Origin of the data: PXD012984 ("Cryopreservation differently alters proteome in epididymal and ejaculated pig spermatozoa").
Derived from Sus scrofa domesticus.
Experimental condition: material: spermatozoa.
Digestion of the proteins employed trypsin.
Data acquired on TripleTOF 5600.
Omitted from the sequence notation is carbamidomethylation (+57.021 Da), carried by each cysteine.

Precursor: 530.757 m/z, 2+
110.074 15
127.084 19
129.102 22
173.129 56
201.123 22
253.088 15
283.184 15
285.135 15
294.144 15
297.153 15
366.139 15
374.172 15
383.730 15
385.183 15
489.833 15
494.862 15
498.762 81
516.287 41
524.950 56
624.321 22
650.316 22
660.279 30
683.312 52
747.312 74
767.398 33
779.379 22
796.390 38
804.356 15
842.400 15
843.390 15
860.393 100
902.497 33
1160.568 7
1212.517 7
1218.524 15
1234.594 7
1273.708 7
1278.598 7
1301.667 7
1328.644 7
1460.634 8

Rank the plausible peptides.
SLISNHDM[+15.9949]K 98%

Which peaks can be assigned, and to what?
immonium H: 110.074
y1-H2O+: 129.102
a2+: 173.129
b2+: 201.123
y2+: 294.144
parent-CH4SO++: 498.762
y5+: 660.279
y6-CH4SO+: 683.312
y6+: 747.312
y7-CH4SO+: 796.390
y7+: 860.393

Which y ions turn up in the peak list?
y2, y5, y6 and y7.

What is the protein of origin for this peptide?
Calicin (CCIN, F1ST87), residues 55 to 63.